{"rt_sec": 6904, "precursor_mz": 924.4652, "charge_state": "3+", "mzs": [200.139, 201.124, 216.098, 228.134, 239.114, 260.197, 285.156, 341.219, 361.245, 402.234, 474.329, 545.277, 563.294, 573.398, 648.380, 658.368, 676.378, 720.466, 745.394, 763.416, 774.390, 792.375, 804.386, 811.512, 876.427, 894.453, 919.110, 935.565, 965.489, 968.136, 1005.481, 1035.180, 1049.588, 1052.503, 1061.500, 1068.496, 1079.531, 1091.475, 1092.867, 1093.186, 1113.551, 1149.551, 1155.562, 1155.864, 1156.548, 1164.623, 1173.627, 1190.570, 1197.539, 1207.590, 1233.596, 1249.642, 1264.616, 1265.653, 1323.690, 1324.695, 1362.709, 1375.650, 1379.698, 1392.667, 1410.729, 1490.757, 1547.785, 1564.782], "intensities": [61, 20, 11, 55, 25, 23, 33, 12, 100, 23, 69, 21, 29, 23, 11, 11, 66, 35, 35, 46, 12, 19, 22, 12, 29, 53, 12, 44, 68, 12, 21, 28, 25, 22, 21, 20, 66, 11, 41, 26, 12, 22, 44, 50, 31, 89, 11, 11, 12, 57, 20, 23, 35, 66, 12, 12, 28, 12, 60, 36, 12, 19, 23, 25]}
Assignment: HTGPGLLSMANQGQNTN[Deamidated]NSQFVITLK [0.65] or HTGPGLLSMANQGQNTNN[Deamidated]SQFVITLK [0.30]
Taxon: Homo sapiens
Neutral mass: 2770.374 Da
Matched peaks (top candidate): int. LS at 201.124 | int. NT at 216.098 | b2 at 239.114 | y2 at 260.197 | y3 at 361.245 | y4 at 474.329 | b6-H2O at 545.277 | b6 at 563.294 | y5 at 573.398 | a7 at 648.380 | b7-H2O at 658.368 | b7 at 676.378 | y6 at 720.466 | b8-H2O at 745.394 | b8 at 763.416 | y14-NH3++ at 774.390 | b16++ at 804.386 | b9 at 894.453 | y8 at 935.565 | b10 at 965.489 | y9 at 1049.588 | b11 at 1079.531 | b21-NH3++ at 1091.475 | y10 at 1164.623 | b12-NH3 at 1190.570 | b12 at 1207.590 | b13 at 1264.616 | y12-NH3 at 1362.709 | b14-NH3 at 1375.650 | b14 at 1392.667 | y13-NH3 at 1490.757 | y14-NH3 at 1547.785 | y14 at 1564.782

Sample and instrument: Derived from Homo sapiens. Recorded for this sample: run type: fraction series; material: cell lysate tryptic digest; method: 2D SCX-RP UHPLC-MS/MS, long gradients; fraction: SCX 100 mM salt step. Proteins were digested with trypsin. The peptide ions were fragmented by HCD.